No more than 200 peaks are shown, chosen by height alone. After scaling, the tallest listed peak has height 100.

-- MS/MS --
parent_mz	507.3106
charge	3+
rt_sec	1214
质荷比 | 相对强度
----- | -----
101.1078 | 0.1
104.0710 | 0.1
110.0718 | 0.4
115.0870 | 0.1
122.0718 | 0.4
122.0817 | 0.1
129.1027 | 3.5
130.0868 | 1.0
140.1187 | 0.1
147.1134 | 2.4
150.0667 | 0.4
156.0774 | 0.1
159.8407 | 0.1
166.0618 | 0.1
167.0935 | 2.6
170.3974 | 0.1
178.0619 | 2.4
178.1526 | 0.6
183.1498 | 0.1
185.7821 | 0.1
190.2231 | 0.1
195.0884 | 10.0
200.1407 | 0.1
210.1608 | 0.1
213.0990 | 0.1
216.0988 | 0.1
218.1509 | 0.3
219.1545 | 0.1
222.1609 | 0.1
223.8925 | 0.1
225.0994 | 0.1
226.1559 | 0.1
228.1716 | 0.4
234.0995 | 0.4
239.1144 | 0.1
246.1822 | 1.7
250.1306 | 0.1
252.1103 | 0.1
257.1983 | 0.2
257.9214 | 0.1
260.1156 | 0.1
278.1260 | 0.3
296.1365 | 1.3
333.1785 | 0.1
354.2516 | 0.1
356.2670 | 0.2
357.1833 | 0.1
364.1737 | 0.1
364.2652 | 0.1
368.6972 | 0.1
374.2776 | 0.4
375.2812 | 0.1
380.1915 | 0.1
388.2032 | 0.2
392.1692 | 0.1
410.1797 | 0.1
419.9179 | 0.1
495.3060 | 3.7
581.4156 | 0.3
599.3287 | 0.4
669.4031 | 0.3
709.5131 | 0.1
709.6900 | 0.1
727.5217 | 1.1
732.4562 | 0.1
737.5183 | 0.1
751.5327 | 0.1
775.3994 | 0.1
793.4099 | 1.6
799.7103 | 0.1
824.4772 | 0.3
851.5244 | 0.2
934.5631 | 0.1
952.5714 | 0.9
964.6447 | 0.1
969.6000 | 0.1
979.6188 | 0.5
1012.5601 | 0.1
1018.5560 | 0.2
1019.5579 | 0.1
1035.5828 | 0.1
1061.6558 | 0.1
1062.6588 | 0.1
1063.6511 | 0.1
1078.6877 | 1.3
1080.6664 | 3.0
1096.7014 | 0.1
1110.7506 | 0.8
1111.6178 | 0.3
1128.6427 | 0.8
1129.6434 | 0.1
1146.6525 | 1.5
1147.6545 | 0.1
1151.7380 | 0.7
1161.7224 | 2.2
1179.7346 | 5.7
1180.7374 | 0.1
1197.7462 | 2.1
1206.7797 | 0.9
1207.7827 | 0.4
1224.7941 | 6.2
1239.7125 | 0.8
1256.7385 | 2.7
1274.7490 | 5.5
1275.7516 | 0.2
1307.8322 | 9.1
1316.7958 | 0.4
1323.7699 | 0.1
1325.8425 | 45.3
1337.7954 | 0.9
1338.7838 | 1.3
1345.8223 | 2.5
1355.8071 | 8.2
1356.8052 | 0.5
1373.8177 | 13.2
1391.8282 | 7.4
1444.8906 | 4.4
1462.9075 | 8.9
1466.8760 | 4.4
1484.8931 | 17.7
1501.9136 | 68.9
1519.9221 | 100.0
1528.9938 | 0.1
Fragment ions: 101.1078 (immonium K), 110.0718 (immonium H), 129.1027 (y_1-H2O), 130.0868 (y_1-NH3), 147.1134 (y_1), 167.0935 (a_2), 195.0884 (b_2), 228.1716 (y_2-H2O), 246.1822 (y_2), 278.1260 (b_3-H2O), 296.1365 (b_3), 354.2516 (internal PKK), 356.2670 (y_3-H2O), 364.2652 (y_6++), 374.2776 (y_3), 375.2812 (y_3 13C), 388.2032 (b_7-H2O++), 392.1692 (b_4-H2O), 410.1797 (b_4), 581.4156 (internal PKKKV), 727.5217 (y_6), 775.3994 (b_7-H2O), 793.4099 (b_7), 1018.5560 (b_9), 1019.5579 (b_9 13C), 1110.7506 (y_9), 1128.6427 (b_10-H2O), 1129.6434 (b_10-H2O 13C), 1146.6525 (b_10), 1147.6545 (b_10 13C), 1224.7941 (y_10), 1256.7385 (b_11-H2O), 1274.7490 (b_11), 1275.7516 (b_11 13C), 1307.8322 (y_11-H2O), 1325.8425 (y_11), 1345.8223 (a_12), 1355.8071 (b_12-H2O), 1356.8052 (b_12-H2O 13C), 1373.8177 (b_12), 1444.8906 (y_12-H2O), 1462.9075 (y_12), 1519.9221 (precursor)
Peptide: GHTNNLRPKKKVK (confidence 0.99)
Modifications: none; Formula: C66H118N24O17; Calculated mass: 1518.9107 Da; Mass error: -0.5 ppm; Explained intensity: 64%; Cleavages seen: 9 of 12; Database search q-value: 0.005; Protein: Ubiquitin-ribosomal protein eL40 fusion protein (UBA52, P62987); Neutral mass: 1518.910 Da

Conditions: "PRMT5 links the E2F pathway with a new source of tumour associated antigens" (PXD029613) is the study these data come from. This sample is of Homo sapiens origin. Sample details: strain: HCT116; material: colon cancer cells. The peptides under study were measured in the absence of a protease digestion step. The data come from Orbitrap Fusion Lumos.